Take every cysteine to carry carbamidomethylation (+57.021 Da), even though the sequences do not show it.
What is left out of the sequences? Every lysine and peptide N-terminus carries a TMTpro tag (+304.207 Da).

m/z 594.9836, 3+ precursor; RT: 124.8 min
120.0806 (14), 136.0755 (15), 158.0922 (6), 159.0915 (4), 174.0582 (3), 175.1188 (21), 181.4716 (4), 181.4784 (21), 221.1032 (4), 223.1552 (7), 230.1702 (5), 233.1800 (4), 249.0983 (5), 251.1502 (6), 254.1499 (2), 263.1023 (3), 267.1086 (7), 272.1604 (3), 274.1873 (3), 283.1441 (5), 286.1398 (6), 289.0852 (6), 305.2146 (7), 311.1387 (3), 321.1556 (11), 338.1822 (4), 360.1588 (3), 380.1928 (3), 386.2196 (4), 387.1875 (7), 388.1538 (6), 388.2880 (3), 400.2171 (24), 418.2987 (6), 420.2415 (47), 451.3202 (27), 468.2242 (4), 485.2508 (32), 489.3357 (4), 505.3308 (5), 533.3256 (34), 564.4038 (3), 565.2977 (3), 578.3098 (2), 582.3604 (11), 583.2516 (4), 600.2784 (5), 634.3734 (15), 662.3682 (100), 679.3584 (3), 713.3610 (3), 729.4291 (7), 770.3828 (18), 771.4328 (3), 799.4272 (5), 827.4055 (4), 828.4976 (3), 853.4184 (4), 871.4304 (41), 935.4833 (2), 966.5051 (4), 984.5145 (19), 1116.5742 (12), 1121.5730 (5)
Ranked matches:
- DIEHLTGLDFYR (prob. 99%)
Modifications: only the fixed ones
Elemental formula: C75[13C]7H124N18[15N]2O24
Precursor mass error: +0.9 ppm
Explained intensity: 76%
Backbone bonds with an ion: 11 of 11
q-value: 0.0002
Source protein: Autotaxin (Enpp2, Q9R1E6)
Residues: 828-839
Peak annotations:
- immonium F, 120.0806
- immonium Y, 136.0755
- y1-NH3, 158.0922
- y1, 175.1188
- internal-HL-CO, 223.1552
- internal-EH-H2O, 249.0983
- internal-HL, 251.1502
- internal-LTG-H2O, 254.1499
- internal-DF, 263.1023
- internal-EH, 267.1086
- internal-LTG, 272.1604
- internal-FY-CO, 283.1441
- internal-GLD, 286.1398
- intact tag, 305.2146
- internal-FY, 311.1387
- y2-NH3, 321.1556
- y2, 338.1822
- internal-IEH, 380.1928
- internal-TGLD, 387.1875
- b4^2, 400.2171
- b1, 420.2415
- y3-NH3, 468.2242
- y3, 485.2508
- a2, 505.3308
- b2, 533.3256
- y4-NH3, 583.2516
- y4, 600.2784
- a3, 634.3734
- b3, 662.3682
- y5, 713.3610
- y6, 770.3828
- a4, 771.4328
- b4, 799.4272
- y7-H2O, 853.4184
- y7, 871.4304
- y8-H2O, 966.5051
- y8, 984.5145
- y9, 1121.5730

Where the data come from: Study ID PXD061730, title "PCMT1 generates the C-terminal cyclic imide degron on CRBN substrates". The study covers Homo sapiens and Mus musculus. Conditions of this sample: run type: fraction series; material: hippocampus; tmt channels: wild type and Crbn knockout mice (4 each); fraction: 10. Protein digestion was performed with trypsin. Peptides were fragmented with HCD and the spectra were recorded on Orbitrap Eclipse.